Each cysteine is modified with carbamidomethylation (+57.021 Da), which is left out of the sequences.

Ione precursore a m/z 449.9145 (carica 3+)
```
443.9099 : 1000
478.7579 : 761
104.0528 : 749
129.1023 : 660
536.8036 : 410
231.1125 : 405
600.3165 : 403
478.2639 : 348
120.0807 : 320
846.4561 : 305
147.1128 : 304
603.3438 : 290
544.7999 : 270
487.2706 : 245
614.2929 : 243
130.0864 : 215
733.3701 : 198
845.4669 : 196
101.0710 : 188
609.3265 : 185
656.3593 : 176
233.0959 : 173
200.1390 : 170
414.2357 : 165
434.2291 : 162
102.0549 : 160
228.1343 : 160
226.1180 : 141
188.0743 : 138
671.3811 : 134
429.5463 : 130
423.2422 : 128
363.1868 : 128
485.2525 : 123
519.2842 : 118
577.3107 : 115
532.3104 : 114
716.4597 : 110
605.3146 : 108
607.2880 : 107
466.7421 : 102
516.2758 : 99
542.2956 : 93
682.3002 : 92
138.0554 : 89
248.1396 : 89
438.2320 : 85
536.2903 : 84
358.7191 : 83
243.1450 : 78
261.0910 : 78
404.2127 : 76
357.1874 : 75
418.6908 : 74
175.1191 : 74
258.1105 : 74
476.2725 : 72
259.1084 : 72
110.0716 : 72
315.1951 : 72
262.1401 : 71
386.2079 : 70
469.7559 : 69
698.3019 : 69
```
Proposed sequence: QFVQELAKQEK (prob. 0.99)
Mods: none
Observed mass: 1346.722 Da
Fragment assignments:
```
443.9099 : 1000 precursor-18(3+)
478.7579 : 761 y8-17(2+)
104.0528 : 749 ?
129.1023 : 660 y1-18
536.8036 : 410 b9(2+)
231.1125 : 405 ?
600.3165 : 403 ?
478.2639 : 348 y8-18(2+)
120.0807 : 320 F immonium
846.4561 : 305 ?
147.1128 : 304 y1
603.3438 : 290 y5
544.7999 : 270 ?
487.2706 : 245 y8(2+)
614.2929 : 243 b5-18
130.0864 : 215 y1-17
733.3701 : 198 ?
845.4669 : 196 y7
101.0710 : 188 a1
609.3265 : 185 ?
656.3593 : 176 ?
233.0959 : 173 ?
200.1390 : 170 int. AK
414.2357 : 165 y7-18(2+)
434.2291 : 162 ?
102.0549 : 160 E immonium
228.1343 : 160 int. VQ
226.1180 : 141 ?
188.0743 : 138 ?
671.3811 : 134 ?
429.5463 : 130 ?
423.2422 : 128 y7(2+)
363.1868 : 128 ?
485.2525 : 123 b4-18
519.2842 : 118 ?
577.3107 : 115 ?
532.3104 : 114 y4
716.4597 : 110 ?
605.3146 : 108 ?
607.2880 : 107 ?
466.7421 : 102 ?
516.2758 : 99 ?
542.2956 : 93 ?
682.3002 : 92 ?
138.0554 : 89 ?
248.1396 : 89 a2
438.2320 : 85 ?
536.2903 : 84 ?
358.7191 : 83 y6(2+)
243.1450 : 78 ?
261.0910 : 78 ?
404.2127 : 76 y3
357.1874 : 75 b3-18
418.6908 : 74 ?
175.1191 : 74 ?
258.1105 : 74 int. QE
476.2725 : 72 ?
259.1084 : 72 b2-17
110.0716 : 72 ?
315.1951 : 72 ?
262.1401 : 71 ?
386.2079 : 70 y3-18
469.7559 : 69 ?
698.3019 : 69 ?
```
Another precursor seems to contribute: MENKIQELTDK/3 at m/z 450.23, with b2 261.0910, y2 262.1401, y3 363.1868, y4 476.2725, y5 605.3146, y6 733.3701, y7 846.4561

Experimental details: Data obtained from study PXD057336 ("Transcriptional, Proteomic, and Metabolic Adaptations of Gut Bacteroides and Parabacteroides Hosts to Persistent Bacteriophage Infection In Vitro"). Proteins were cut into peptides with trypsin. For these measurements the instrument was Orbitrap Exploris 480 and fragmentation was done by HCD.